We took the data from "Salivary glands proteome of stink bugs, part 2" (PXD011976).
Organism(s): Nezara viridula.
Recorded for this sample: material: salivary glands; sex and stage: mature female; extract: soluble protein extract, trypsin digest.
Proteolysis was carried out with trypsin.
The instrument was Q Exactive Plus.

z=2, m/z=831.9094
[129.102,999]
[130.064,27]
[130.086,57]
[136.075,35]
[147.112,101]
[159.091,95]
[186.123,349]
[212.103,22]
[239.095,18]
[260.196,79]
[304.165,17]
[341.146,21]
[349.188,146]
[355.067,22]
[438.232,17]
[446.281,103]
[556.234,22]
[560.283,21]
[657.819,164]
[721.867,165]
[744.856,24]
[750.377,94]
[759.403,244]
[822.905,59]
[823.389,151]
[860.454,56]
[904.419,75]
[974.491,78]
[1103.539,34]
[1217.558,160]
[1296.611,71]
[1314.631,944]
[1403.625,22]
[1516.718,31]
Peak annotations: y1 +K 147.112, y2 +L 260.196, y3 +W 446.281, y6 +PSE 759.403, y7 +T 860.454, y8 +N 974.491, y9 +E 1103.539, y11 +PN 1314.631, y11++ 657.819, y12++ +K 721.867, y13++ +G 750.377, b3 +YGK 349.188, b5 +PN 560.283, b8 +ENT 904.419, b11 +PSE 1217.558, b12 +W 1403.625, b13 +L 1516.718, y1-H2O 129.102, y1-NH3 130.086, y11-H2O 1296.611, parent-H2O++ 822.905, parent-NH3++ 823.389, internal GK 186.123, internal PN 212.103, internal PNE 341.146, internal PNENT 556.234, Y immonium 136.075, W immonium 159.091
Peptide candidates:
- YGKPNENTPSEWLK (very high, 99%)
Mods: none | Formula: C75H111N19O24 | Calculated monoisotopic mass: 1661.8049 Da | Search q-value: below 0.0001 | Protein: Uncharacterized protein (NEZAVI_LOCUS849, A0A9P0E6S1) | Taxon: Nezara viridula | Order not fixed by the main ion series: P4-N5, P9-E11